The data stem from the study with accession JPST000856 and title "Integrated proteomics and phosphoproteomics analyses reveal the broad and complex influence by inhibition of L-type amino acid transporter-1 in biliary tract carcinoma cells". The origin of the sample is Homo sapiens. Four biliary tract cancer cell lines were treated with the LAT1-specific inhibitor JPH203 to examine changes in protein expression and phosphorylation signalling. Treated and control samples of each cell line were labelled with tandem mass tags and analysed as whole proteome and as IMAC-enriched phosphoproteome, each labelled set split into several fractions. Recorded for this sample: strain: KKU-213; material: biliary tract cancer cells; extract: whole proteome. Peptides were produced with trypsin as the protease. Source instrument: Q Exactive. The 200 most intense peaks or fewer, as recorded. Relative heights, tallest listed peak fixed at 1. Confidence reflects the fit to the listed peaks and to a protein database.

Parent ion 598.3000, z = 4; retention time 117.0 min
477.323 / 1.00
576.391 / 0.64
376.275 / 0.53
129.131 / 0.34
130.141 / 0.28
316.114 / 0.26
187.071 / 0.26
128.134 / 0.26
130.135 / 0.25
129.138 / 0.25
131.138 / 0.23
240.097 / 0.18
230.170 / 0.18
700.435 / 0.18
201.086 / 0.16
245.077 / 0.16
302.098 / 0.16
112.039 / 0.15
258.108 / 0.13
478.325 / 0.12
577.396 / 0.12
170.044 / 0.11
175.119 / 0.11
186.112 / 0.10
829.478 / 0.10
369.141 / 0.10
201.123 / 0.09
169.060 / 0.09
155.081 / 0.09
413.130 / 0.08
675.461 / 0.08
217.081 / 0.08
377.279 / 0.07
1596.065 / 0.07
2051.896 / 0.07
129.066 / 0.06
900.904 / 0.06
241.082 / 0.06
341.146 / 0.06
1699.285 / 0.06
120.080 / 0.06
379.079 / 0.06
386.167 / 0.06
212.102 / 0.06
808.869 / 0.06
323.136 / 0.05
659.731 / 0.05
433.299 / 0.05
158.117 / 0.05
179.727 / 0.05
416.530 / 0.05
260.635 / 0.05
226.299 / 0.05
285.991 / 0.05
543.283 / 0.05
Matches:
- [+42.0106]-SGEDEQQEQTIAEDLVVTK[+229.1629] | high, 90%
Modifications: acetylation on the N-terminus and a TMT 6/10/11-plex tag on K19
Elemental formula: C97[13C]4H165N24[15N]O41
Monoisotopic mass: 2389.1699 Da
Precursor error: +0.4 ppm
Share of listed intensity explained: 74%
Backbone bonds with an ion: 6 of 18
Source protein: Proliferation-associated protein 2G4 (PA2G4, Q9UQ80)
Position in protein: 2-20
Taxon: Homo sapiens
Ions assigned: reporter = 128.13, reporter = 129.13, reporter = 129.14, reporter = 130.14, reporter = 130.14, reporter = 131.14, b2-H2O = 169.06, b2 = 187.07, AE internal = 201.09, VT internal = 201.12, ED-CO internal = 217.08, tag ion = 230.17, EQ-H2O internal = 240.10, ED internal = 245.08, EQ internal = 258.11, GED internal = 302.10, b3 = 316.11, y1 = 376.28, y1 M+1 = 377.28, EQQ internal = 386.17, b4-H2O = 413.13, y2 = 477.32, y2 M+1 = 478.33, y3 = 576.39, y3 M+1 = 577.40, y4 = 675.46